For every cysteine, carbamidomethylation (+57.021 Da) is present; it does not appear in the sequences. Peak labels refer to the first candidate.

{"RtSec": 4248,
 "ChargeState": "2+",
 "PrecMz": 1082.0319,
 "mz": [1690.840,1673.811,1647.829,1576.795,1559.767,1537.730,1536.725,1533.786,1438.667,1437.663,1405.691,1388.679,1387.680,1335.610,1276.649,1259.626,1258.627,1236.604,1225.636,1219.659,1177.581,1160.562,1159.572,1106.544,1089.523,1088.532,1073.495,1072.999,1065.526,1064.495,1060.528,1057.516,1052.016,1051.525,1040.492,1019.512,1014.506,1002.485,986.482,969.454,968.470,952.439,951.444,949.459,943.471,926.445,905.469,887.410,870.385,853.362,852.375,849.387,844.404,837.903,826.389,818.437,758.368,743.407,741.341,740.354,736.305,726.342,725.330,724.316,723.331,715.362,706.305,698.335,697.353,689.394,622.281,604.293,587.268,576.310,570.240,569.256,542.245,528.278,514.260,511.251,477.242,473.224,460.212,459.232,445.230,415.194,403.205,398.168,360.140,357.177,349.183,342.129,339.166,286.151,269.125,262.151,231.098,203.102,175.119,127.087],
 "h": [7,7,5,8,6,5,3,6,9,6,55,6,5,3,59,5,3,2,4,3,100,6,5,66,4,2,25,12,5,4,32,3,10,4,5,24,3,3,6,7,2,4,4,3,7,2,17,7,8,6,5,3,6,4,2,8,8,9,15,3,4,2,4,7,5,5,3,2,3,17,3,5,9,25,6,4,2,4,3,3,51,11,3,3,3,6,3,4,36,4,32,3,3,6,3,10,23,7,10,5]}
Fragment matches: y1 +R = 175.12, y2 +S = 262.15, y3 +S = 349.18, y4 +Q = 477.24, y5 +V = 576.31, y6 +L = 689.39, y7 +E = 818.44, y8 +S = 905.47, y9 +N = 1019.51, y10 +S = 1106.54, y11 +A = 1177.58, y12 +V = 1276.65, y13 +E = 1405.69, y14 +K(+43.01) = 1576.80, y15 +N = 1690.84, b2 +TE = 231.10, b3 +E = 360.14, b4 +L = 473.22, b5 +N = 587.27, b6 +K(+43.01) = 758.37, b7 +E = 887.41, b8 +V = 986.48, b9 +A = 1057.52, y4-H2O = 459.23, y4-NH3 = 460.21, y9-NH3 = 1002.49, y10-H2O = 1088.53, y10-NH3 = 1089.52, y11-H2O = 1159.57, y11-NH3 = 1160.56, y12-NH3 = 1259.63, y13-H2O = 1387.68, y14-NH3 = 1559.77, y15-NH3 = 1673.81, b3-H2O = 342.13, b5-H2O = 569.26, b5-NH3 = 570.24, b6-H2O = 740.35, b6-NH3 = 741.34, b7-NH3 = 870.39, b8-H2O = 968.47, b8-NH3 = 969.45, b9-NH3 = 1040.49, a2 = 203.10, a4 = 445.23, int. NK(+43.01) = 286.15, int. ELN-H2O = 339.17, int. ELN = 357.18, int. NK(+43.01)E = 415.19, int. NK(+43.01)EV = 514.26, int. ELNK(+43.01) = 528.28, y13-H2O isotope = 1388.68
Call: TEELNK(+43.01)EVASNSELVQSSR
Confidence in the match: confident, 99%
Could also be: none in contention
PTMs: carbamylation on K6; Error: +1.9 ppm; Backbone bonds with an ion: 17 of 18; Source protein: Keratin, type I cytoskeletal 16 (KRT16, P08779); Position in protein: 312-330; Organism: Homo sapiens; Observed mass: 2162.049 Da; Residues whose order the peaks leave open: T1-E2

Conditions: In terms of species, the sample is from Homo sapiens. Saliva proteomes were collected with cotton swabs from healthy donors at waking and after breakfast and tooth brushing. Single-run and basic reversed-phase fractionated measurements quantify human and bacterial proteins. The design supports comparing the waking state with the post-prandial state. Peptides were produced with trypsin as the protease. Fragmentation used: HCD.